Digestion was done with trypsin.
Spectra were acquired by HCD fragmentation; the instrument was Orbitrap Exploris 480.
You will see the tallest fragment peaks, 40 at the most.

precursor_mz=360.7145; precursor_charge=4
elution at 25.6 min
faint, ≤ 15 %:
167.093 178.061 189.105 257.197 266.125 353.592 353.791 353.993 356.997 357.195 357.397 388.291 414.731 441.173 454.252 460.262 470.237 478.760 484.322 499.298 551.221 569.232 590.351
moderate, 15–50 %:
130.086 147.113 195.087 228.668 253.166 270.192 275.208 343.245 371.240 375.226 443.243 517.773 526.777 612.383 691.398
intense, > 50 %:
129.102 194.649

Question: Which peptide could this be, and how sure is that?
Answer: IRTLAGHTSDLKK
Probability: 99%
Alternatives: none in contention

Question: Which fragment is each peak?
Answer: 129.102 is y1-H2O+ | 130.086 is y1-NH3+ | 147.113 is y1+ | 167.093 is internal GH-CO | 194.649 is y3++ | 195.087 is internal GH | 253.166 is b2-NH3+ | 257.197 is y2-H2O+ | 266.125 is internal AGH | 270.192 is b2+ | 275.208 is y2+ | 343.245 is a3+ | 371.240 is b3+ | 375.226 is b7++ | 388.291 is y3+ | 414.731 is y7++ | 441.173 is internal HTSD | 443.243 is y8++ | 460.262 is b9-H2O++ | 478.760 is y9++ | 484.322 is b4+ | 517.773 is b10-H2O++ | 526.777 is b10++ | 590.351 is y5+ | 612.383 is b6+ | 691.398 is y6+